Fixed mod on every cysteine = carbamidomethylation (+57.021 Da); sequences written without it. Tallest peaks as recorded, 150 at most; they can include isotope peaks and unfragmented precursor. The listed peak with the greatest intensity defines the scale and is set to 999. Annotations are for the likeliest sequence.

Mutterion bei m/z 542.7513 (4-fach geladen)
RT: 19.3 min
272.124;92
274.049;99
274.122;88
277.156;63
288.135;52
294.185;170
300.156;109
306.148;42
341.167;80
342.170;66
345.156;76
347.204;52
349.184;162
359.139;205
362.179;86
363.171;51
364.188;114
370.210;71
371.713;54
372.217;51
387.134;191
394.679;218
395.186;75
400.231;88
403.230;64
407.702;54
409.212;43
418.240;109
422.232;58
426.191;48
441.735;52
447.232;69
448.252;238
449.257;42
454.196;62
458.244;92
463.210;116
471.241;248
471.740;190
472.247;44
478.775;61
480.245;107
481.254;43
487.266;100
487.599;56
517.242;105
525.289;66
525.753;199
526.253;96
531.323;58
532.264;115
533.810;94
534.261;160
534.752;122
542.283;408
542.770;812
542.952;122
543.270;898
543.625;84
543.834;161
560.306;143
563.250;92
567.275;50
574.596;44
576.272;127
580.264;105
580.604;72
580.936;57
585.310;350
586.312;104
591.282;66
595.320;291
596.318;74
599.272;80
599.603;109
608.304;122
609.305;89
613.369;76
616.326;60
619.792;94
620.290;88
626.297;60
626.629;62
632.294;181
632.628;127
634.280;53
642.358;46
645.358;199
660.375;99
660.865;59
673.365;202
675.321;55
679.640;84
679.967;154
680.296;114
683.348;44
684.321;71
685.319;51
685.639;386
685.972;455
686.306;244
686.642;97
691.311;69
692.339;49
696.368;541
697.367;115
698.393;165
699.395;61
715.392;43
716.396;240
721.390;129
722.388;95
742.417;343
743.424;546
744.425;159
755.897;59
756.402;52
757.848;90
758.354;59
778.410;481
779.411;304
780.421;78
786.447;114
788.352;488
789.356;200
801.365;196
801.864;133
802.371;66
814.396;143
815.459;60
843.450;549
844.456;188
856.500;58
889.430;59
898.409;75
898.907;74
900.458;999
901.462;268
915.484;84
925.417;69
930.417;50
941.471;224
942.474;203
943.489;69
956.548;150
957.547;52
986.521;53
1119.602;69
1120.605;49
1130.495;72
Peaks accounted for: b2 274.122, y7^2 394.679, y4 447.232, y8^2 463.210, y10^2 563.250, b5 567.275, b15^3 574.596, y5 576.272, y15^3 580.264, y15^3 isotope 580.604, y15^3 2nd isotope 580.936, y16^3 599.272, y16^3 isotope 599.603, y11^2 619.792, y11^2 isotope 620.290, y17^3 632.294, y17^3 isotope 632.628, y12^2 684.321, y18^3 685.639, y18^3 isotope 685.972, y18^3 2nd isotope 686.306, y18^3 3rd isotope 686.642, y6 691.311, y13^2 757.848, y13^2 isotope 758.354, y7 788.352, y7 isotope 789.356, b7 801.365, b7 isotope 802.371, y16^2 898.409, y16^2 isotope 898.907, y8 925.417, b8 930.417
Candidate: ICVGHSFELAEHPDESANR (confidence 99%)
Mods: only the fixed ones
Calculated mass: 2166.9753 Da
Mass error: +0.4 ppm
Explained intensity: 21%
Bonds covered: 14 of 18
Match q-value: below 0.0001
From protein: Rhs element Vgr family protein (MXAN_4800, Q1D312)
Observed mass: 2166.976 Da
Stretches of unproven order: A10-E11, S16-R19
Apparently also in the isolation window: AAYGLQADFK (2+), giving b3 306.148, y4 480.245, y5 608.304, y6 721.390, y7 778.410, y8 941.471

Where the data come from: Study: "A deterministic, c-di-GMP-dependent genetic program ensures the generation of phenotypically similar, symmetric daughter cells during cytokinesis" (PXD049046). The sample was taken from Myxococcus xanthus. Experimental condition: material: cells; treatment: biotin 100 µM and cephalexin 35 µg/ml; time: 4 h; medium: 1% CTT liquid medium; extract: streptavidin enrichment of biotinylated proteins, on-bead tryptic digest. Protease: trypsin. The measurements used Orbitrap Exploris 480 as the mass spectrometer and HCD for fragmentation.